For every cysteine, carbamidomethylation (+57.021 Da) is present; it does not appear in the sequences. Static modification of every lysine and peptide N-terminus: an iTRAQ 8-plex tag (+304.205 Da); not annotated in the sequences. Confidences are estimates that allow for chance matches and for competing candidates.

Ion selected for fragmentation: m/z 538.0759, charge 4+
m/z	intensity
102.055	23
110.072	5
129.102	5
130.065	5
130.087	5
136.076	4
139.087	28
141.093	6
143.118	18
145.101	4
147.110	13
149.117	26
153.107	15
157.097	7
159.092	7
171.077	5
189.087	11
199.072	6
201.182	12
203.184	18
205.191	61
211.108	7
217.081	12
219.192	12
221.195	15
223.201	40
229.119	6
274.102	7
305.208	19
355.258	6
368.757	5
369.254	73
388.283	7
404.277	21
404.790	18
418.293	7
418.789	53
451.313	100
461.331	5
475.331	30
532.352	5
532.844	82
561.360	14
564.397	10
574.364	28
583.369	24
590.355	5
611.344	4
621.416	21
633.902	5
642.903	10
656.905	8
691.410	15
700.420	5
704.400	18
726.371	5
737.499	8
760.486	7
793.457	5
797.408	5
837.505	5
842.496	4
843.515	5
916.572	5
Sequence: KVLDTFSEGLK
ID confidence: confident, 99%
Modified residues: only the fixed ones
Molecular formula: C77[13C]21H165N22[15N]3O27
Error: -8.2 ppm
Backbone bonds with an ion: 10 of 10
Ion assignments:
451.31 y1
532.84 b4(2+)
369.25 b1(2+)
418.79 b2(2+)
475.33 b3(2+)
574.36 b5-H2O(2+)
583.37 b5(2+)
102.06 imm E
621.42 y3
305.21 cleaved tag
691.41 b7-H2O(2+)
217.08 DT internal
189.09 DT-CO internal
564.40 y2
656.91 b6(2+)
737.50 b1
274.10 SEG internal
837.51 y5
793.46 b9(2+)
700.42 b7(2+)

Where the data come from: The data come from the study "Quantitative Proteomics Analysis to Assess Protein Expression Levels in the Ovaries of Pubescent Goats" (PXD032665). The biological source of the sample is Capra hircus. Protease used: trypsin. MS used: Q Exactive HF.